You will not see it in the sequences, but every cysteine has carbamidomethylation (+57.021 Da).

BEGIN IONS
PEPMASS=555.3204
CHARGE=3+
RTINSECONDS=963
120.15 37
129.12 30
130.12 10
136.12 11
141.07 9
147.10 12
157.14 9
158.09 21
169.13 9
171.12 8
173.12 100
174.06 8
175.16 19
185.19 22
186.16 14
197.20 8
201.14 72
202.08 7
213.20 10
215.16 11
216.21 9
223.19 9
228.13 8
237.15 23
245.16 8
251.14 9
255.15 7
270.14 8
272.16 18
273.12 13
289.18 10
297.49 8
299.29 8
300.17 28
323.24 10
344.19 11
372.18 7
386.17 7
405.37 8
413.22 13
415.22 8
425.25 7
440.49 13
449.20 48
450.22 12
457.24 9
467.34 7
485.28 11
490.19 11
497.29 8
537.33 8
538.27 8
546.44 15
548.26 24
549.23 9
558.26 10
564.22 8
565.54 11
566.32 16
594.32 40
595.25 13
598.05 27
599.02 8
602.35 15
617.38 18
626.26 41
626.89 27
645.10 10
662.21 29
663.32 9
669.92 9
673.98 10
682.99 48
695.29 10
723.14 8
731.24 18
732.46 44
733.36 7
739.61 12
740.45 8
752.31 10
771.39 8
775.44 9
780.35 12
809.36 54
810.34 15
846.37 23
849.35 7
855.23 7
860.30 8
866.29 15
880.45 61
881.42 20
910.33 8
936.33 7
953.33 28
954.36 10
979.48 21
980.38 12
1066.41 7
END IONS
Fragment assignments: 158.09 (y1-NH3) | 173.12 (a2) | 175.16 (y1) | 201.14 (b2) | 255.15 (y2-NH3) | 272.16 (y2) | 300.17 (b3) | 405.37 (y8²⁺) | 413.22 (b4) | 485.28 (b12²⁺) | 490.19 (y10²⁺) | 497.29 (y4) | 594.32 (y5) | 595.25 (y5 isotope) | 598.05 (y13²⁺) | 626.26 (y14²⁺) | 682.99 (y15²⁺) | 695.29 (y6) | 732.46 (y16²⁺) | 752.31 (y7) | 809.36 (y8) | 810.34 (y8 isotope) | 880.45 (y9) | 881.42 (y9 isotope) | 979.48 (y10) | 980.38 (y10 isotope)
First choice: TVVLGSGAVAGGTPPKPR (very high)
Modified residues: none; Theoretical neutral mass: 1662.9417 Da; Explained intensity: 45%; Cleavages seen: 13 of 17

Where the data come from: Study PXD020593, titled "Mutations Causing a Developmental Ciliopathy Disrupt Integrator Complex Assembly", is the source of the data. Species in the dataset: Drosophila melanogaster and Homo sapiens. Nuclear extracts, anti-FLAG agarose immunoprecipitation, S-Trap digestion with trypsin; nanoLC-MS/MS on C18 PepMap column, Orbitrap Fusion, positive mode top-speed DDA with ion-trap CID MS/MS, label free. Proteolysis was carried out with trypsin. Source instrument: Orbitrap Fusion. Expect fragment mass errors of up to 0.5 m/z.